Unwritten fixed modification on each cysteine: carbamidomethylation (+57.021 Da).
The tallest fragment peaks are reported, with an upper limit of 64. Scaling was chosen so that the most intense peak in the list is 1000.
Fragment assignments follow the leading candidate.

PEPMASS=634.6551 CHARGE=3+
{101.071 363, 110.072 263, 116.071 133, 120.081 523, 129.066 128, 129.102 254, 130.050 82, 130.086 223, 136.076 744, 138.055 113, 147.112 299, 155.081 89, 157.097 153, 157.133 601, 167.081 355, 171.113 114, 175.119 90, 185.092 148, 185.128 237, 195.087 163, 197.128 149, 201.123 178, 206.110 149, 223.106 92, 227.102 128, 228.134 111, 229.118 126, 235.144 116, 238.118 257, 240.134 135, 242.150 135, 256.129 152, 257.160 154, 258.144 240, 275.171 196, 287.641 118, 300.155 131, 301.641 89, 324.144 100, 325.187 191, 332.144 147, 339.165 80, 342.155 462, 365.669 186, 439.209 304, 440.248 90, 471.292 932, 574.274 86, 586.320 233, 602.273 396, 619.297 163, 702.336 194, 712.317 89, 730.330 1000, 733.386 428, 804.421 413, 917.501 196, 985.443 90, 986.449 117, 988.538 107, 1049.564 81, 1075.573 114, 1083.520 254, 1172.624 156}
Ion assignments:
- y1+ +K, 147.11
- y2+ +Q, 275.17
- y4+ +PV, 471.29
- y5+ +D, 586.32
- y6+ +F, 733.39
- y7+ +A, 804.42
- y8+ +L, 917.50
- y9+ +A, 988.54
- y10+ +S, 1075.57
- y11+ +P, 1172.62
- b2+ +HG, 195.09
- b3+ +F, 342.16
- b4+ +P, 439.21
- b5+ +Y, 602.27
- b5++, 301.64
- b6+ +Q, 730.33
- b6++, 365.67
- b9+ +PSA, 985.44
- y1-H2O+, 129.10
- y1-NH3+, 130.09
- y2-H2O+, 257.16
- y2-NH3+, 258.14
- b3-H2O+, 324.14
- b6-H2O+, 712.32
- a5+, 574.27
- a6+, 702.34
- internal-PS-CO, 157.10
- internal-AL-CO, 157.13
- internal-PS-H2O, 167.08
- internal-PS, 185.09
- internal-AL, 185.13
- internal-PV, 197.13
- internal-VQ, 228.13
- internal-PSA-H2O, 238.12
- internal-PSA, 256.13
- internal-PVQ, 325.19
- internal-PSALA, 440.25
- Q immonium, 101.07
- H immonium, 110.07
- F immonium, 120.08
- Y immonium, 136.08
Best match: HGFPYQPSALAFDPVQK
Confidence: 99%
Runners-up: none
Mods: none | Elemental formula: C90H128N22O24 | Protein match: Syntaxin-binding protein 5 (STXBP5, Q5T5C0)

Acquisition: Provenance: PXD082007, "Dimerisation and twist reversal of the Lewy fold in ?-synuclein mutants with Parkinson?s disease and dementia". Origin (species): Homo sapiens. Recorded for this sample: material: brain; extract: sarkosyl-insoluble fraction; clinical group: Parkinson's disease; method: label-free LC-MS/MS, Q Exactive Plus. The proteins were cleaved with trypsin. Fragmentation was carried out by HCD.